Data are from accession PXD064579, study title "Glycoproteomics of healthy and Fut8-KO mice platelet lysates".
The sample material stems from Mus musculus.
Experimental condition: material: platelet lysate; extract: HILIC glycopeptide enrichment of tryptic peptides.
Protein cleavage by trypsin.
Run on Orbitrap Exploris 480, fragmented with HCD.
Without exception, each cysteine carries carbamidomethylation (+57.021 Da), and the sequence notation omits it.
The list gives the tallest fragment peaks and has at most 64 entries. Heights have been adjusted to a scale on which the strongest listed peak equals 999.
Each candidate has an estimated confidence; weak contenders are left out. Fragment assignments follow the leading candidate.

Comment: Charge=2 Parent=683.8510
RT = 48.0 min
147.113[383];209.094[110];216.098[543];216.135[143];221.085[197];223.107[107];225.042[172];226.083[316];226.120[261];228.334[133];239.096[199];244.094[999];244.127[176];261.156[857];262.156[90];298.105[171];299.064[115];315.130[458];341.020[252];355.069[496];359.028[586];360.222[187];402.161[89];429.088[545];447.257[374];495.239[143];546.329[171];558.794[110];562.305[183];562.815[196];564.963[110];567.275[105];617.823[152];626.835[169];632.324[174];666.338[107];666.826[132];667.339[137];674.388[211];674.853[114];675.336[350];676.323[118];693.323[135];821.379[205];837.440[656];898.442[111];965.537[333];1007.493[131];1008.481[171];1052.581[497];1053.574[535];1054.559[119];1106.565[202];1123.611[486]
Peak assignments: 147.11 y1, 261.16 y2, 360.22 y3, 447.26 y4, 546.33 y5, 674.39 y6, 837.44 y7, 965.54 y8, 1052.58 y9, 1123.61 y10, 562.31 y10 2+, 626.84 y11 2+, 244.09 b2, 315.13 b3, 402.16 b4, 693.32 b6, 821.38 b7, 1007.49 b9, 1106.57 b10, 244.13 y2-NH3, 617.82 y11-H2O 2+, 226.08 b2-H2O, 298.11 b3-NH3, 495.24 b9-H2O 2+, 216.10 a2, 674.85 prec-H2O 2+, 675.34 prec-NH3 2+, 216.14 SK internal
Assignment: NEASKYQVSVNK, probability 0.99
Molecular formula: C58H95N17O21
Calculated monoisotopic mass: 1365.6888 Da
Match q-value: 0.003
Source protein: Fibrinogen beta chain (Fgb, Q8K0E8)
Position in protein: 353-364
Species: Mus musculus
Precursor neutral mass: 1365.687 Da
Stretches of unproven order: none